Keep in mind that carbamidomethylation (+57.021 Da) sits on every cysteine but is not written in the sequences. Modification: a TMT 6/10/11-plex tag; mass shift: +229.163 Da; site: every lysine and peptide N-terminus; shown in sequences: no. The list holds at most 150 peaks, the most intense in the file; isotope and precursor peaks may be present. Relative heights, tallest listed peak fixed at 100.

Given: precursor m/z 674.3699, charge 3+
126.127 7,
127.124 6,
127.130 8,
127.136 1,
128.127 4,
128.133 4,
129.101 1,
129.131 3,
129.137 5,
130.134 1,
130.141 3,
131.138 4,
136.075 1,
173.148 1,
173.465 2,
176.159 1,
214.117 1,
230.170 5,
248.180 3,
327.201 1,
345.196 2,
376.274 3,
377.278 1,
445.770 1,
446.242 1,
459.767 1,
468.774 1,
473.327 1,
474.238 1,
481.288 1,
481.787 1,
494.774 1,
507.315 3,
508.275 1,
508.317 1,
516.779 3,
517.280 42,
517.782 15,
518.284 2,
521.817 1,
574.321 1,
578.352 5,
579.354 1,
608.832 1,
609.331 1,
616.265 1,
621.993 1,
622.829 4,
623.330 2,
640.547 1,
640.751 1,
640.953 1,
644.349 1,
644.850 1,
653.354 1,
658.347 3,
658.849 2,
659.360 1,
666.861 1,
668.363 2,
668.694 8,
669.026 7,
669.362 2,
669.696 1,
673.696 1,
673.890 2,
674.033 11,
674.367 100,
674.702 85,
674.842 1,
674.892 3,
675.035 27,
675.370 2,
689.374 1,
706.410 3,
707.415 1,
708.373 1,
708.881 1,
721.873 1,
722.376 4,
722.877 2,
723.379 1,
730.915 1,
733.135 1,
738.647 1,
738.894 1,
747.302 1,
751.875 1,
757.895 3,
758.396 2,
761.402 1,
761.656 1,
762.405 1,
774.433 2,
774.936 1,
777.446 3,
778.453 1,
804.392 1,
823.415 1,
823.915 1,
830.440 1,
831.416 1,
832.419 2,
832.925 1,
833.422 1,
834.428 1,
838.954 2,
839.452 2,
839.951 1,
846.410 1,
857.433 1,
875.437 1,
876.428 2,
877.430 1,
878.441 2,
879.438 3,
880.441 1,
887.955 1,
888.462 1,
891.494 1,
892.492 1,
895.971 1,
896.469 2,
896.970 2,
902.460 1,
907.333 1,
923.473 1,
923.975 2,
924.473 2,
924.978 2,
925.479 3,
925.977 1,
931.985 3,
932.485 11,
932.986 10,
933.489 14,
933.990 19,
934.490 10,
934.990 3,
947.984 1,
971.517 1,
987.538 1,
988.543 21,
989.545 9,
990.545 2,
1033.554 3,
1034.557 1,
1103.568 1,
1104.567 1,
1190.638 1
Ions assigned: y1 376.27 | y2 507.32 | y3 578.35 | y4 706.41 | y5 777.45 | y6 891.49 | y7 988.54 | y7++ 494.77 | y8 1103.57 | y9++ 730.92 | y10++ 774.43 | y11++ 838.95 | b1 345.20 | b2 474.24 | b4++ 459.77 | b5 1033.55 | b5++ 517.28 | b7++ 622.83 | b8++ 658.35 | b9++ 722.38 | b10++ 757.90 | b11++ 823.42 | y7-NH3 971.52 | y11-NH3++ 830.44 | b5-H2O++ 508.28 | precursor-H2O+++ 668.36 | precursor-NH3+++ 668.69 | precursor+++ 674.37 | whole tag 230.17 | reporter 126.13 | reporter 127.12 | reporter 127.13 | reporter 127.14 | reporter 128.13 | reporter 128.13 | reporter 129.13 | reporter 129.14 | reporter 130.13 | reporter 130.14 | reporter 131.14 | y1 isotope 377.28 | y2 isotope 508.32 | b5++ isotope 517.78 | b5++ 2nd isotope 518.28 | y3 isotope 579.35 | b7++ isotope 623.33 | b8++ isotope 658.85 | precursor-NH3+++ isotope 669.03 | precursor-NH3+++ 2nd isotope 669.36 | precursor-NH3+++ 3rd isotope 669.70 | precursor+++ isotope 674.70 | precursor+++ 2nd isotope 675.04 | precursor+++ 3rd isotope 675.37 | y4 isotope 707.42 | b9++ isotope 722.88 | b9++ 2nd isotope 723.38 | b10++ isotope 758.40 | y10++ isotope 774.94 | y5 isotope 778.45 | b11++ isotope 823.92 | y11++ isotope 839.45 | y11++ 2nd isotope 839.95 | y6 isotope 892.49 | y7 isotope 989.55 | y7 2nd isotope 990.55 | b5 isotope 1034.56 | y8 isotope 1104.57
Putative IDs:
1. DESKDPNAQAMK: secure
PTMs: only the fixed ones
Molecular formula: C77[13C]12H148N19[15N]3O28S
Calculated monoisotopic mass: 2020.0868 Da
Share of listed intensity explained: 74%
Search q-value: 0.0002
Protein match: Eukaryotic translation initiation factor 3 subunit G (TIF35, G0S5V8)
Residues: 112-123
Species: Chaetomium thermophilum
Order not shown by the fragments: none

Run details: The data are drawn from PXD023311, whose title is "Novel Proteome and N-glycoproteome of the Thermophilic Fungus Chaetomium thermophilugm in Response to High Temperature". This sample is of Thermochaetoides thermophila origin. Sample conditions: strain: CGMCC 3.17990; material: mycelium; medium: CCM medium; time: 3 days growth; temperature: 30, 50 and 55 °C mixed in one TMT set; fraction: 9. The enzyme used for digestion was trypsin. Instrument: Q Exactive Plus, HCD.